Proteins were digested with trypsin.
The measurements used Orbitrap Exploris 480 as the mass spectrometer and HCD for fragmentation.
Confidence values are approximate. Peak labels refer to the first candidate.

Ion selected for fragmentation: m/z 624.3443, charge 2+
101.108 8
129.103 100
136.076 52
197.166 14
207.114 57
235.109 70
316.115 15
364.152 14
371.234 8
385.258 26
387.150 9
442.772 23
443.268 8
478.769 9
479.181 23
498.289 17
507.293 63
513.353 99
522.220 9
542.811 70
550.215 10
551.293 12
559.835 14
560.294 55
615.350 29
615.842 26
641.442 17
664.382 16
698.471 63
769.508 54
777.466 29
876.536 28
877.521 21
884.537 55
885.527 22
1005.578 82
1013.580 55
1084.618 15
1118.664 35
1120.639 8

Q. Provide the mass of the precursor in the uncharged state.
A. 1246.674 Da, found by subtracting 1.00728 from the m/z and multiplying the difference by 2.

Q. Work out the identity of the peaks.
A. 513.353 is y4, 698.471 is y6 +GK, 769.508 is y7 +A, 385.258 is y7^2, 884.537 is y8 +D, 442.772 is y8^2, 1013.580 is y9 +E, 507.293 is y9^2, 1084.618 is y10 +A, 542.811 is y10^2, 235.109 is b2 +YA, 364.152 is b3 +E, 479.181 is b4 +D, 550.215 is b5 +A, 551.293 is b10^2, 129.103 is y1-H2O, 498.289 is y9-H2O^2, 207.114 is a2, 522.220 is a5, 316.115 is internal AED, 387.150 is internal AEDA, 101.108 is immonium K, 136.076 is immonium Y

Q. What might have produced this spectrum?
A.
* YAEDAGKPLRK (0.99)

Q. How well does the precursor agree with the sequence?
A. Calc. m/z 624.3408, error +5.7 ppm.